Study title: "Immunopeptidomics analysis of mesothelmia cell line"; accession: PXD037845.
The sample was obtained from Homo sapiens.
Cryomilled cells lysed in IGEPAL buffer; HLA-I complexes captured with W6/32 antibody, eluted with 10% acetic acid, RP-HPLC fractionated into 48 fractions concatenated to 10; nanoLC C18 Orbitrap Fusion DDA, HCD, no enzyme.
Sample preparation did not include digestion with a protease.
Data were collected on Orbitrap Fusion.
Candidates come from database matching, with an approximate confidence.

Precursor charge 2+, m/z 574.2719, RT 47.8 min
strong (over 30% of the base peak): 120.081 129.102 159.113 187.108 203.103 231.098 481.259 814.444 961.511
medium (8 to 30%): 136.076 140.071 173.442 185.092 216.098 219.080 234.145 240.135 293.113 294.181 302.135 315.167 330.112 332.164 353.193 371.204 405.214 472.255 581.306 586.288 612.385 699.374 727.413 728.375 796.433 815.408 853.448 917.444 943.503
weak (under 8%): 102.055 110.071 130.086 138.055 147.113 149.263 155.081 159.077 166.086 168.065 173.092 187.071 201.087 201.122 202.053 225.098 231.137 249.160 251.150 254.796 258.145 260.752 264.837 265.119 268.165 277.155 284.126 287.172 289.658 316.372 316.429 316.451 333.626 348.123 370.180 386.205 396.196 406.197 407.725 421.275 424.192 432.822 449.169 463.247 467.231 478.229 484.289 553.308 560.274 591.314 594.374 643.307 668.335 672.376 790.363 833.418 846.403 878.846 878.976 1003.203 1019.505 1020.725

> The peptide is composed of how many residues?
9 residues in total.

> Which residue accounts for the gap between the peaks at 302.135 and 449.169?
The separation is 147.034, consistent with methionine (M) with oxidation at residue mass 147.035.

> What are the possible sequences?
TEAM[+15.9949]LYEKF (confidence 0.99)

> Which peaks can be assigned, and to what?
102.06: E immonium, 120.08: F immonium, 136.08: Y immonium, 166.09: y1, 203.10: a2, 231.10: b2, 277.16: y2-NH3, 284.13: b3-H2O, 294.18: y2, 302.14: b3, 330.11: int EAM[+15.9949]-H2O, 332.16: int AM[+15.9949]L, 348.12: int EAM[+15.9949], 405.21: y3-H2O, 406.20: y3-NH3, 424.19: int M[+15.9949]LY, 449.17: b4, 586.29: y4, 699.37: y5, 790.36: b7-CH4SO, 846.40: y6, 853.45: y7-CH4SO, 917.44: y7
Looks chimeric with: SVFSDKLHSK, 2+, precursor 574.31. Ions: 147.11: y1, 187.11: b2, 234.15: y2, 371.20: y3, 484.29: y4, 612.39: y5, 727.41: y6, 814.44: y7, 961.51: y8